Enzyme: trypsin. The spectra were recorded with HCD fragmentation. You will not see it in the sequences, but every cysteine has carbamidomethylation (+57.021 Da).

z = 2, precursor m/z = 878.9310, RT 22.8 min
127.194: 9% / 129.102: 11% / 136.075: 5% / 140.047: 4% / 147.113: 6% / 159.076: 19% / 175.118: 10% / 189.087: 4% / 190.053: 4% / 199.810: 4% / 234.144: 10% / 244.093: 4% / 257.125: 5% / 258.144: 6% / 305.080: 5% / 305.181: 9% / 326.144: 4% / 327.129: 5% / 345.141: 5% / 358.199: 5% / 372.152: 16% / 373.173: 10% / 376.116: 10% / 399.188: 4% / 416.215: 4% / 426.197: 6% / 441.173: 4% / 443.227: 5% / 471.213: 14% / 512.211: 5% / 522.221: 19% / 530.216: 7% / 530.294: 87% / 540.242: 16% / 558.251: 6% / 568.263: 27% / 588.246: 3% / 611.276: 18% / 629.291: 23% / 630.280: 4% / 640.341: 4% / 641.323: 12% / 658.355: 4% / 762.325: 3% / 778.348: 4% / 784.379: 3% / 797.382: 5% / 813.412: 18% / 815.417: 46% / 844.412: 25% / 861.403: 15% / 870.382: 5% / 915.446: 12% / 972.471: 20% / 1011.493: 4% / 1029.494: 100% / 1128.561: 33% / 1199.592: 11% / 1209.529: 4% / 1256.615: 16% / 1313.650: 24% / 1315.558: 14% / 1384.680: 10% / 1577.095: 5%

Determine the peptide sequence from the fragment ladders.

The precursor, m/z 878.9310 with charge state 2+, has neutral mass 1755.847 Da.

y ladder (C-terminus first), start = water + proton (19.018):
y1 147.113: +128.095 = K
y2 234.144: +87.031 = S
y3 305.181: +71.037 = A
y5 530.294: +225.113 = possibly P + Q (order not shown)
y6 658.355: +128.061 = Q
y8 844.412: +186.057 = possibly A + D, or E + G (order not shown)
y9 915.446: +71.034 = A
y10 972.471: +57.025 = G
y11 1029.494: +57.023 = G
y12 1128.561: +99.067 = V
y13 1199.592: +71.031 = A
y14 1256.615: +57.023 = G
y15 1313.650: +57.035 = G
y16 1384.680: +71.030 = A
MH+ minus the last y ion: 372.17 = a mass that would fit W + W

We read the b series from the N-terminus, starting from a proton (1.007):
b2 159.076: +158.069 = possibly A + S, or G + T (order not shown)
b3 258.144: +99.068 = V
b4 373.173: +115.029 = D
b? 558.251: +185.078 = possibly A + N, or G + Q (order not shown)
b? 629.291: +71.040 = A

That gives <gap 158.069>VDAGGAVGGA<gap 186.057>Q<gap 225.113>ASK; these steps do not settle the rest.

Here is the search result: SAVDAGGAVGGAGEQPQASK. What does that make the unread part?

Gap 158.069 -> SA (158.069)
Gap 186.057 -> GE (186.064)
Gap 225.113 -> PQ (225.111)
Peptide mass: 1755.839 Da (calculated).

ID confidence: 0.99
Fragment ions: y1 147.113, y2 234.144, y3 305.181, y5 530.294, y6 658.355, y8 844.412, y9 915.446, y10 972.471, y11 1029.494, y12 1128.561, y13 1199.592, y14 1256.615, y15 1313.650, y16 1384.680, b2 159.076, b3 258.144, b4 373.173, b7 558.251, b8 629.291, y1-H2O 129.102, y4-NH3 416.215, y6-H2O 640.341, y6-NH3 641.323, y11-H2O 1011.493, b5-H2O 426.197, b7-H2O 540.242, b8-H2O 611.276, b15-H2O 1209.529, internal-DAG 244.093, internal-AGGA 257.125